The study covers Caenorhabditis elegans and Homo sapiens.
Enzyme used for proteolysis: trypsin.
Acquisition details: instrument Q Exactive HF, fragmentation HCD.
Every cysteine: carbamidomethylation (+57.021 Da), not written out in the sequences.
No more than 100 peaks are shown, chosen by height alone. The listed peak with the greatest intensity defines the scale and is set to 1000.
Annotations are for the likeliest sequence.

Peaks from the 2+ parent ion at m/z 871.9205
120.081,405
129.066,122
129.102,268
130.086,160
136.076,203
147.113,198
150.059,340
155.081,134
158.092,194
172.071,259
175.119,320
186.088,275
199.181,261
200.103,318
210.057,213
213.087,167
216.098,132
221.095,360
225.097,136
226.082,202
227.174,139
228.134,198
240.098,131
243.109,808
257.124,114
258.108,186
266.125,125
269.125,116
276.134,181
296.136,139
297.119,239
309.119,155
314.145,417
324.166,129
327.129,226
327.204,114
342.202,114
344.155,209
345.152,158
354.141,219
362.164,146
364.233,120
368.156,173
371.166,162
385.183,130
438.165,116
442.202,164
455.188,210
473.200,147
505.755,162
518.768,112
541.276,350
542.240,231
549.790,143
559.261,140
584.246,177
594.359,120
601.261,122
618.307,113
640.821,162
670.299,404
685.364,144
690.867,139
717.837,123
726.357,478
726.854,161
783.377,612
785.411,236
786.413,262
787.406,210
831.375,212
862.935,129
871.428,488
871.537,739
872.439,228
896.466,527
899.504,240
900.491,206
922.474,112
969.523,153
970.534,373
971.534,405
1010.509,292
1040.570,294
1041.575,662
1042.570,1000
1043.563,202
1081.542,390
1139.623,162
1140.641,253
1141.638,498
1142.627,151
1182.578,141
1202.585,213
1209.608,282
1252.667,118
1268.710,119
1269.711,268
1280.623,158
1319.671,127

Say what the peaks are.
  150.059 y1 +M
  221.095 y2 +A
  276.134 b2 +FQ
  542.240 b4 +EH
  670.299 b5 +Q
  783.377 b6 +L
  896.466 b7 +L
  1010.509 b8 +N
  505.755 b8^2
  1081.542 b9 +A
  541.276 b9^2
  1209.608 b10 +Q
  1280.623 b11 +A
  640.821 b11^2
  726.357 b13^2 +NG
  717.837 b13-NH3^2
  200.103 internal GAA
  243.109 internal ANG
  314.145 internal NAQ
  371.166 internal QANG
  385.183 internal NAQA
  120.081 imm. F
  726.854 b13^2 isotope

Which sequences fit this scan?
  FQEHQLLNAQANGAAM, 99%
Likely also present: ETNQQVAALTHQMIR, charge 2, m/z 870.45; its peaks: y1 175.119, b4 473.200, b5 601.261, y6 785.411, y9 1040.570